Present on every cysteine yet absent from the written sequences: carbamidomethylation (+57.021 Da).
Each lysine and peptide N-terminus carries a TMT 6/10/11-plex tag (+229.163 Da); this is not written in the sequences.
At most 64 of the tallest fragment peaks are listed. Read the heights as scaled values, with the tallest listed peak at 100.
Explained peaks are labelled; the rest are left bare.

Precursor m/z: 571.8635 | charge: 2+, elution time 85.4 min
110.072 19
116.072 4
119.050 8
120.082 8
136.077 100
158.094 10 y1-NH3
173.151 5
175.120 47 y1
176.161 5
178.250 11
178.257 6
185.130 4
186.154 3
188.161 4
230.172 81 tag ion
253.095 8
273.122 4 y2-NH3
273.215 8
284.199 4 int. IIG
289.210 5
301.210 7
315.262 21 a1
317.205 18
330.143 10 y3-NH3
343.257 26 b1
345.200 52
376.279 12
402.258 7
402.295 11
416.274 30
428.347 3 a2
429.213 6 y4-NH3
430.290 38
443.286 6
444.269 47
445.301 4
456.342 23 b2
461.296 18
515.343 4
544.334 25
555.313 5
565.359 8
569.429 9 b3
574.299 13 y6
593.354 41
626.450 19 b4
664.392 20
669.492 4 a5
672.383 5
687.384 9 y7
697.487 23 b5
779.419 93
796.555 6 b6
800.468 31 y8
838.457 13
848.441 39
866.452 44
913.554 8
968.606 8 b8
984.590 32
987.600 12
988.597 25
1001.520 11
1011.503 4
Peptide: IIIGAVGDR, probability 0.99
Modifications: only the fixed ones
Theoretical neutral mass: 1141.7022 Da
Mass error: +9.0 ppm
Share of listed intensity explained: 30%
Cleavages seen: 7 of 8
Neutral mass: 1141.712 Da

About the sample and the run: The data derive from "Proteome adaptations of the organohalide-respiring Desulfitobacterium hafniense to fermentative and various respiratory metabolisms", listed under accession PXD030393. In terms of species, the sample is from Desulfitobacterium hafniense DCB-2. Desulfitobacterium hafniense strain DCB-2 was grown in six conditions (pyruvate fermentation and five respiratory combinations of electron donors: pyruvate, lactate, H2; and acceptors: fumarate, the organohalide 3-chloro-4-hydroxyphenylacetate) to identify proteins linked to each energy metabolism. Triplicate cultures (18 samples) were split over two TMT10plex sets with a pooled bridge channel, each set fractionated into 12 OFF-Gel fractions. Sample details: strain: DCB-2; material: cells; extract: OFF-Gel peptide fraction; fraction: 05. Protease for the digest: trypsin. Acquisition details: instrument Orbitrap Fusion Lumos, fragmentation HCD.